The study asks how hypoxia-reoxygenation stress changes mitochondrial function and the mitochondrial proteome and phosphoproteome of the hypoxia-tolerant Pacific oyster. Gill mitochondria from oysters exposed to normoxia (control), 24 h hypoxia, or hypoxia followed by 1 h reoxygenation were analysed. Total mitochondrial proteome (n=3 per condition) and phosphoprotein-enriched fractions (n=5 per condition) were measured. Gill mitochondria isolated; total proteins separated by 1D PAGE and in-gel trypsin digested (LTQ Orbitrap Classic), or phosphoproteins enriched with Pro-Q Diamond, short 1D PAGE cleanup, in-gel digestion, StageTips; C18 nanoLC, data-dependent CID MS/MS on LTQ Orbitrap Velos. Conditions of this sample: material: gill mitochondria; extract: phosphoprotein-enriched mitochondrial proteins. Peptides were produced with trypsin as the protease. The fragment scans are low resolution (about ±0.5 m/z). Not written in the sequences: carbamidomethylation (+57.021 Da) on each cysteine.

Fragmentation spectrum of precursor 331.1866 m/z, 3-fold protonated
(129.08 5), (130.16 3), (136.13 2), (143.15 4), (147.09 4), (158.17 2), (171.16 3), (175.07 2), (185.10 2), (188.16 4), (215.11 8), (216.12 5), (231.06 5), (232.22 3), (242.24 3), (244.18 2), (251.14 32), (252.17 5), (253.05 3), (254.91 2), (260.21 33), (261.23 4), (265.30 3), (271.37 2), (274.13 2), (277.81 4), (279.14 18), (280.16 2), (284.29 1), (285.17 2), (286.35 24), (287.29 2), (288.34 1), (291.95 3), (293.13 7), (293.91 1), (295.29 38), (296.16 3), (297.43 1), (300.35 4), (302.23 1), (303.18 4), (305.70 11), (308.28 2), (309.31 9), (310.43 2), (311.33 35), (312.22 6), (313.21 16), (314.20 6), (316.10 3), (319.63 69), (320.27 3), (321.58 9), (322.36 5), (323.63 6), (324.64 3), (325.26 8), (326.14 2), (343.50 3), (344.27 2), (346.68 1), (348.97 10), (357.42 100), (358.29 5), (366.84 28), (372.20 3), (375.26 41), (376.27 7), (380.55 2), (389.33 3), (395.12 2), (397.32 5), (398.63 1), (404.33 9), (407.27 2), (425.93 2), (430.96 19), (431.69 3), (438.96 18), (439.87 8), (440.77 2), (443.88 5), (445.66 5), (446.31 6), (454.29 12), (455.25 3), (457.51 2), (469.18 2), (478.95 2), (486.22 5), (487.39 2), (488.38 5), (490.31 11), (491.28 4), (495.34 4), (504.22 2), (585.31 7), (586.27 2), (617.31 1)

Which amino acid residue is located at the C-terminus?
Residue: lysine (K).

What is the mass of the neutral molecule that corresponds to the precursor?
The neutral mass is 990.538 Da, from (m/z − 1.00728) × 3.

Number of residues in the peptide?
Length: 8 residues.

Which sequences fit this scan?
DYKPLDLK - confident, 99%

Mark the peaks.
147.09,y1
251.14,a2
260.21,y2
279.14,b2
309.31,b5 2+
357.42,y6 2+
366.84,b6 2+
375.26,y3
376.27,y3 13C
407.27,b3
438.96,y7 2+
488.38,y4
585.31,y5
586.27,y5 13C

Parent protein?
Neurexin-4 (CGI_10021955, K1Q109), residues 545 to 552; number of other genes with the same peptide: 1.

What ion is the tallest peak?
Peak m/z 357.42 -> y6 2+: the last 6 residues (KPLDLK), charge 2+.

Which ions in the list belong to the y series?
y1, y2, y3, y4, y5, y6 and y7.

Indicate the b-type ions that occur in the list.
b2, b3, b5 and b6.